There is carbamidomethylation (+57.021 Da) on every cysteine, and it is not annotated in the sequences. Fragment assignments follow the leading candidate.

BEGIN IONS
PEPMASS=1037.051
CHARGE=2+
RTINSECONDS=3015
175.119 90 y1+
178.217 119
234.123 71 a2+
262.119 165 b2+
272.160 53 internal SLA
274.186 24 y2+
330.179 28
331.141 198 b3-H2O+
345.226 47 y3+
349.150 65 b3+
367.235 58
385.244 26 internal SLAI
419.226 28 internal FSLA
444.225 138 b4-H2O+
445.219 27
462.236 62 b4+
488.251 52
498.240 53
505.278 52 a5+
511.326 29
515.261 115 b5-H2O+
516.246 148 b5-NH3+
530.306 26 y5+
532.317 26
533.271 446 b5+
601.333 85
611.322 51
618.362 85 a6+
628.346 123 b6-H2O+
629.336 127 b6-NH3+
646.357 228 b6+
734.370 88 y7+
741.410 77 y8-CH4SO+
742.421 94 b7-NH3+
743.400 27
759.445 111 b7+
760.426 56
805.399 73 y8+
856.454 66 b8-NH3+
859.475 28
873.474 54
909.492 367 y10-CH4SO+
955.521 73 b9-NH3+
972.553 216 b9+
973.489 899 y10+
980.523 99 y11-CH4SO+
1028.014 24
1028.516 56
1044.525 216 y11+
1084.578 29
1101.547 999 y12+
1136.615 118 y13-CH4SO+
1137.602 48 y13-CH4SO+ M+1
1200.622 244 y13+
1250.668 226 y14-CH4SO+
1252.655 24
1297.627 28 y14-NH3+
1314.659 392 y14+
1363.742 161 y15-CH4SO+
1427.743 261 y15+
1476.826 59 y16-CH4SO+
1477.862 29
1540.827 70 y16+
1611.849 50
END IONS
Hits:
1. NFSLAILNVGAPAAGM[+15.9949]NAAVR, probability 99%
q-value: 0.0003 | Cleavage: one end was not made by the enzyme | Order not shown by the fragments: N1-F2, P12-A13, G15-M16, N17-A18

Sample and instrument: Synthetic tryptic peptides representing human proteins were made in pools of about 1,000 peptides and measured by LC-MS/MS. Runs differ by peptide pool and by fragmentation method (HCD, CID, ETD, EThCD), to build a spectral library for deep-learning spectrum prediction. Sample details: run type: standard; material: synthetic tryptic peptide pool. Acquisition details: instrument Orbitrap Fusion ETD, fragmentation HCD. Origin: chemical peptide synthesis.